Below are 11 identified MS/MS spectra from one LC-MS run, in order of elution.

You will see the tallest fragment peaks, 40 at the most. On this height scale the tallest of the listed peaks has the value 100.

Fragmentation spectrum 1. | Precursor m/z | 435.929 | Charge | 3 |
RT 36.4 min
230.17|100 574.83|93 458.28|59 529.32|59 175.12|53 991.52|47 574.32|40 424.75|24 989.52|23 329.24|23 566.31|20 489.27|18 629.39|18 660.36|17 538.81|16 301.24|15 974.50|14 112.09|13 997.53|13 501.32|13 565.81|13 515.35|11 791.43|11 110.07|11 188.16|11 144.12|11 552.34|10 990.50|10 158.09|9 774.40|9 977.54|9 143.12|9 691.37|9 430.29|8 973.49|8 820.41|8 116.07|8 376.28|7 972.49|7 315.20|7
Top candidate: (+229.16)-VEAMNK(+229.16)R (prob. 99%)
Explained intensity: 54%
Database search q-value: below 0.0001
From protein: X-ray repair cross-complementing protein 6 (XRCC6, P12956)
Peak assignments:
175.12: y_1
424.75: y_5^2+
977.54: y_6
489.27: y_6^2+
329.24: b_1
458.28: b_2
529.32: b_3
660.36: b_4
774.40: b_5
158.09: y_1-NH3
515.35: y_2-NH3
629.39: y_3-NH3
315.20: y_3-NH3^2+
301.24: a_1
430.29: a_2
501.32: a_3
112.09: R-NH3 immonium
230.17: whole tag

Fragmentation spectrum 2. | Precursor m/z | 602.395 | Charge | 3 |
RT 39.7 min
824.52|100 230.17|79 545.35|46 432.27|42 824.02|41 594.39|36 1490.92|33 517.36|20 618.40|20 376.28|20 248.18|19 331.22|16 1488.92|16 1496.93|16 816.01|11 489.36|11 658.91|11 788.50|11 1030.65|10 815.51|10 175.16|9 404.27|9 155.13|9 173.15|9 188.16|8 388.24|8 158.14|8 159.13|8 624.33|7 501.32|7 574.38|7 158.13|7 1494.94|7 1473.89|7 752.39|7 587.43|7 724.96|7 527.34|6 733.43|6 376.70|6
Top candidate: (+229.16)-K(+229.16)K(+229.16)QDELK(+229.16) (prob. 99%)
Explained intensity: 27%
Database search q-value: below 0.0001
From protein: ATP synthase F(0) complex subunit e, mitochondrial (ATP5ME, P56385)
Peak assignments:
376.28: y_1
489.36: y_2
618.40: y_3
733.43: y_4
587.43: b_1
594.39: b_4^2+
658.91: b_5^2+
230.17: whole tag

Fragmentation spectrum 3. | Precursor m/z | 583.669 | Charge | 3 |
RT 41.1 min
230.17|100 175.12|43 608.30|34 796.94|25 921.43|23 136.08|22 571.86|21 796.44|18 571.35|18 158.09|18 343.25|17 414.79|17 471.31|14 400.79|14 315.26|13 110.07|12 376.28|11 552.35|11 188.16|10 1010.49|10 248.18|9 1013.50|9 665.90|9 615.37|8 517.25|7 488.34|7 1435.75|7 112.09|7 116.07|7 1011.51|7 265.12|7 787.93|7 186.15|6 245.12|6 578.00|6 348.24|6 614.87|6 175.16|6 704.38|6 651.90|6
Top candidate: (+229.16)-LQK(+229.16)PTDSTASSR (prob. 99%)
Explained intensity: 59%
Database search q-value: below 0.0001
From protein: Zinc finger CCCH domain-containing protein 4 (ZC3H4, Q9UPT8)
Peak assignments:
175.12: y_1
608.30: y_6
921.43: y_9
343.25: b_1
471.31: b_2
414.79: b_3^2+
571.35: b_6^2+
614.87: b_7^2+
158.09: y_1-NH3
245.12: y_2-NH3
315.26: a_1
578.00: precursor-NH3^3+
112.09: R-NH3 immonium
230.17: whole tag
571.86: b_6^2+ isotope
615.37: b_7^2+ isotope

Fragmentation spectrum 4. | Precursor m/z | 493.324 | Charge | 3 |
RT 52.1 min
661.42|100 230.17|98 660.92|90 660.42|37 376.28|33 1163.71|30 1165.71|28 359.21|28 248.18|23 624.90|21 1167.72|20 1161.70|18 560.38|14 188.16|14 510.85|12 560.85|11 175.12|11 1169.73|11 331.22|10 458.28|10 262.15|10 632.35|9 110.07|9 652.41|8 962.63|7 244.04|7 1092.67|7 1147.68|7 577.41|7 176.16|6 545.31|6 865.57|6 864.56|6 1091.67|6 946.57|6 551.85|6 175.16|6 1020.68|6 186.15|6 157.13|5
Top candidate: (+229.16)-LDSSLK(+229.16)K(+229.16) (prob. 90%)
Explained intensity: 24%
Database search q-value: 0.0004
From protein: Regulator of nonsense transcripts 2 (UPF2, Q9HAU5)
Peak assignments:
376.28: y_1
1020.68: y_5
510.85: y_5^2+
458.28: b_2
545.31: b_3
632.35: b_4
551.85: b_6^2+
230.17: whole tag

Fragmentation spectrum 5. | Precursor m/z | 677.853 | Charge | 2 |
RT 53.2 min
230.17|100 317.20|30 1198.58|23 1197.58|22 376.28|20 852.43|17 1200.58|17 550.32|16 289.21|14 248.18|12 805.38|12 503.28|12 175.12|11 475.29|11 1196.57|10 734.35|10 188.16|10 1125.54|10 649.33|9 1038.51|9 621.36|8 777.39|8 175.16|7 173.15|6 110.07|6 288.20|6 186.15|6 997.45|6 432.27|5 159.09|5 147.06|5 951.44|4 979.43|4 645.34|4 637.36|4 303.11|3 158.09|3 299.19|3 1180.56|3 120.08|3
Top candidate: [+229.1629]-SWC[+71.0371]GAC[+71.0371]K[+229.1629] (prob. 90%)
From protein: Thioredoxin domain-containing protein 12 (TXNDC12, O95881)
Peak assignments:
376.28: y_1
550.32: y_2
621.36: y_3
852.43: y_5
1038.51: y_6
317.20: b_1
503.28: b_2
734.35: b_4
805.38: b_5
979.43: b_6
289.21: a_1
475.29: a_2
649.33: a_3
777.39: a_5
951.44: a_6
303.11: internal-C[+71.0371]GA
159.09: W immonium
230.17: whole tag

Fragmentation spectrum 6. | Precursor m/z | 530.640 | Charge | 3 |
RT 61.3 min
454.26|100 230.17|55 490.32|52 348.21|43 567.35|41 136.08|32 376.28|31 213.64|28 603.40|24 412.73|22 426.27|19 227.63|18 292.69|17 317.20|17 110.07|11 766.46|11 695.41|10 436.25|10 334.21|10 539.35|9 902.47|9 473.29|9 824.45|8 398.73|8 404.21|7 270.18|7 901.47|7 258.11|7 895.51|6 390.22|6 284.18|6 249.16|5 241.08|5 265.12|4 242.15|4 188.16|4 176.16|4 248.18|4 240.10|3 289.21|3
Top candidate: (+229.16)-SHLQEYLNK(+229.16) (prob. 99%)
Explained intensity: 83%
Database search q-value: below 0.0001
From protein: Phosphatidylinositol 4-kinase alpha (PI4KA, P42356)
Peak assignments:
376.28: y_1
490.32: y_2
603.40: y_3
766.46: y_4
895.51: y_5
317.20: b_1
454.26: b_2
227.63: b_2^2+
567.35: b_3
284.18: b_3^2+
695.41: b_4
348.21: b_4^2+
824.45: b_5
412.73: b_5^2+
473.29: y_2-NH3
436.25: b_2-H2O
404.21: b_5-NH3^2+
289.21: a_1
426.27: a_2
539.35: a_3
240.10: internal-QE-H2O
242.15: internal-LQ
258.11: internal-QE
110.07: H immonium
136.08: Y immonium
230.17: whole tag

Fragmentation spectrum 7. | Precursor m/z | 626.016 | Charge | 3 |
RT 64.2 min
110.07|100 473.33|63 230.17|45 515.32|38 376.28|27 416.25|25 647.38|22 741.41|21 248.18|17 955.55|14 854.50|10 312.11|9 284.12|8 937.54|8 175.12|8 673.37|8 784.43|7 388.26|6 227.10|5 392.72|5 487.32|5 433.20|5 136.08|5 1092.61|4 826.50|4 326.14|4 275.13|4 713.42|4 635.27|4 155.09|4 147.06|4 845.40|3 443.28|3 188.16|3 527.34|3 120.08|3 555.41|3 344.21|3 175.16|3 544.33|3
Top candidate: [+229.1629]-WVPEITHHC[+71.0371]PK[+229.1629] (prob. 90%)
From protein: Cell division control protein 42 homolog (CDC42, P60953)
Peak assignments:
376.28: y_1
473.33: y_2
647.38: y_3
784.43: y_4
392.72: y_4^2+
416.25: b_1
515.32: b_2
741.41: b_4
854.50: b_5
955.55: b_6
1092.61: b_7
937.54: b_6-H2O
388.26: a_1
487.32: a_2
713.42: a_4
826.50: a_5
227.10: internal-PE
275.13: internal-HH
284.12: internal-HC[+71.0371]-CO
312.11: internal-HC[+71.0371]
110.07: H immonium
230.17: whole tag

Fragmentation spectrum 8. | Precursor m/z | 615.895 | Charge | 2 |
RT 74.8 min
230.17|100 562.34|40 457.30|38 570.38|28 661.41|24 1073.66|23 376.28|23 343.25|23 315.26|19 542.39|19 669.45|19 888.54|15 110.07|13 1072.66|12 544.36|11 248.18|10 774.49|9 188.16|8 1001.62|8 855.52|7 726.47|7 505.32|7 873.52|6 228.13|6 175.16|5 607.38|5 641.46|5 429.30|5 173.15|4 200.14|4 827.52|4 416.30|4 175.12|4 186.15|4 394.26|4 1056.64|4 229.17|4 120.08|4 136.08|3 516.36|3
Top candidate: (+229.16)-LNLVGEK(+229.16) (prob. 99%)
Explained intensity: 75%
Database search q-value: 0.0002
From protein: Translation machinery-associated protein 16 (TMA16, Q96EY4)
Peak assignments:
376.28: y_1
505.32: y_2
562.34: y_3
661.41: y_4
774.49: y_5
888.54: y_6
343.25: b_1
457.30: b_2
570.38: b_3
669.45: b_4
726.47: b_5
855.52: b_6
315.26: a_1
429.30: a_2
542.39: a_3
641.46: a_4
827.52: a_6
607.38: precursor-NH3^2+
200.14: internal-NL-CO
228.13: internal-NL
230.17: whole tag

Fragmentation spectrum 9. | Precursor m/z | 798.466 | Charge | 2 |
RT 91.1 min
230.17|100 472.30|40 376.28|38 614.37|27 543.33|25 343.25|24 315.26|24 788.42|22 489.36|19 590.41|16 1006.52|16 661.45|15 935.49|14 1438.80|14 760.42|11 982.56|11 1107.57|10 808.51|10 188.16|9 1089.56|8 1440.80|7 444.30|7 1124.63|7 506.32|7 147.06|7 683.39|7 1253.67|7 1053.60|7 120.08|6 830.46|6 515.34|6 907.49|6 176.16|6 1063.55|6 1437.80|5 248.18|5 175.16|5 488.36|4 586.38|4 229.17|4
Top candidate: [+229.1629]-IEAAC[+71.0371]FATIK[+229.1629] (prob. 90%)
From protein: Isocitrate dehydrogenase [NAD] subunit alpha, mitochondrial (IDH3A, P50213)
Peak assignments:
376.28: y_1
489.36: y_2
590.41: y_3
661.45: y_4
808.51: y_5
982.56: y_6
1053.60: y_7
1124.63: y_8
1253.67: y_9
343.25: b_1
472.30: b_2
543.33: b_3
614.37: b_4
788.42: b_5
935.49: b_6
1006.52: b_7
1107.57: b_8
1089.56: b_8-H2O
315.26: a_1
444.30: a_2
515.34: a_3
586.38: a_4
760.42: a_5
907.49: a_6
120.08: F immonium
230.17: whole tag

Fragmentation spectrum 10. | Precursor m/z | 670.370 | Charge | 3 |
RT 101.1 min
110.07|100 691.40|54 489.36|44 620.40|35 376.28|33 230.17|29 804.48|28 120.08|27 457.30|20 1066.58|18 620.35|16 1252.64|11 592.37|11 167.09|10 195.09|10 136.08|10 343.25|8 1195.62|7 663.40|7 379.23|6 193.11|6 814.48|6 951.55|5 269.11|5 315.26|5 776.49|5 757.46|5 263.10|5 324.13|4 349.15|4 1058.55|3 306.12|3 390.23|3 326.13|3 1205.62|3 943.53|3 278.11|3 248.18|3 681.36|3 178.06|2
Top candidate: (+229.16)-LNYAIFDEGHMLK(+229.16) (prob. 99%)
Explained intensity: 94%
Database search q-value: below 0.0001
From protein: SWI/SNF-related matrix-associated actin-dependent regulator of chromatin subfamily A containing DEAD/H box 1 (SMARCAD1, Q9H4L7)
Peak assignments:
376.28: y_1
489.36: y_2
620.40: y_3
757.46: y_4
379.23: y_4^2+
814.48: y_5
943.53: y_6
1058.55: y_7
1205.62: y_8
343.25: b_1
457.30: b_2
691.40: b_4
804.48: b_5
951.55: b_6
1066.58: b_7
1195.62: b_8
1252.64: b_9
315.26: a_1
592.37: a_3
663.40: a_4
776.49: a_5
167.09: internal-GH-CO
195.09: internal-GH
263.10: internal-FD
269.11: internal-HM
278.11: internal-NY
306.12: internal-EGH-H2O
324.13: internal-EGH
326.13: internal-GHM
349.15: internal-NYA
110.07: H immonium
120.08: F immonium
136.08: Y immonium
230.17: whole tag

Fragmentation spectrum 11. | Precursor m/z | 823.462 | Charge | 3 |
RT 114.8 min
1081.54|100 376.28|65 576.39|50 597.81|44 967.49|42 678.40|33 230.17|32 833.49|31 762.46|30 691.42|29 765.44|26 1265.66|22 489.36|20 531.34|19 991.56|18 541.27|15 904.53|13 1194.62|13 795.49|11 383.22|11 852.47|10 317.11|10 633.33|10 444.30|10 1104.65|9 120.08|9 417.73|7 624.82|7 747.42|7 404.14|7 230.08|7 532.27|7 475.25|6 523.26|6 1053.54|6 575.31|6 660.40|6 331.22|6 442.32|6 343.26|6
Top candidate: (+229.16)-TLSFSSDNIAVLSAAADSIK(+229.16) (prob. 99%)
Explained intensity: 82%
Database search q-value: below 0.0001
From protein: WD repeat-containing protein 3 (WDR3, Q9UNX4)
Peak assignments:
376.28: y_1
489.36: y_2
576.39: y_3
691.42: y_4
762.46: y_5
833.49: y_6
904.53: y_7
991.56: y_8
1104.65: y_9
331.22: b_1
444.30: b_2
531.34: b_3
678.40: b_4
765.44: b_5
852.47: b_6
967.49: b_7
1081.54: b_8
1194.62: b_9
1265.66: b_10
660.40: b_4-H2O
747.42: b_5-H2O
1053.54: a_8
230.08: internal-DN
317.11: internal-SDN
404.14: internal-SSDN
120.08: F immonium
230.17: whole tag

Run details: Organism of origin: Homo sapiens. The study asks how homozygous knockout of HBB in the human erythroid progenitor cell line HUDEP2 leads to up-regulation of HBG1/2 (fetal globin). Wild-type and HBB-knockout cells (three biological replicates each) were compared by ATAC-seq, RNA-seq, TMT-labelled proteomics and TiO2-enriched phosphoproteomics. Enzyme used for proteolysis: trypsin. Which instrument and fragmentation? LTQ Orbitrap and HCD.